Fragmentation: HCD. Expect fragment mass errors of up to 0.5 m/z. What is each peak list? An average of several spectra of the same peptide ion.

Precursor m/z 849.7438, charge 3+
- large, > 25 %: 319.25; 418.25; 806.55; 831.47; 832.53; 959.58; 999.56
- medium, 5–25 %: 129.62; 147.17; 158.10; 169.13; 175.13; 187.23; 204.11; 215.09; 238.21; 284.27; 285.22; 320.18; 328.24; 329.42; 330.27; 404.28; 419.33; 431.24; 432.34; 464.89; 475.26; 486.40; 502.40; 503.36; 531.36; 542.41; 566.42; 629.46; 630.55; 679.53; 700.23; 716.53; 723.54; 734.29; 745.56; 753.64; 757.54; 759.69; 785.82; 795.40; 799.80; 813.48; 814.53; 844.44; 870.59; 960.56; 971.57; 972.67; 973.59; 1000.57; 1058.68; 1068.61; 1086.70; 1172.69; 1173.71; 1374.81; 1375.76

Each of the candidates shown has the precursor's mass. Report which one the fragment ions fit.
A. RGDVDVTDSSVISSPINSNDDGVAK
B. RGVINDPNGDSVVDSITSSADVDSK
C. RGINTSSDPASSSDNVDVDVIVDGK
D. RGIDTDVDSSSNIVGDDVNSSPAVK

C
Number of matched b and y ions: 7 for A, 5 for B, 21 for C and 4 for D.

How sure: 0.99
What each peak is: 147.17 -> y1 +K | 204.11 -> y2 +G | 319.25 -> y3 +D | 418.25 -> y4 +V | 531.36 -> y5 +I | 630.55 -> y6 +V | 959.58 -> y9 +DVD | 1058.68 -> y10 +V | 1172.69 -> y11 +N | 1374.81 -> y13 +SD | 542.41 -> b5 | 629.46 -> b6 +S | 716.53 -> b7 +S | 831.47 -> b8 +D | 464.89 -> b9²⁺ +P | 999.56 -> b10 +A | 1086.70 -> b11 +S | 1173.71 -> b12 +S | 1375.76 -> b14 +SD | 187.23 -> y2-NH3 | 813.48 -> b8-H2O | 814.53 -> b8-NH3 | 1068.61 -> b11-H2O | 971.57 -> a10 | 745.56 -> y7 or b15²⁺ | 419.33 -> y4 13C | 832.53 -> b8 13C | 960.56 -> y9 13C | 1000.57 -> b10 13C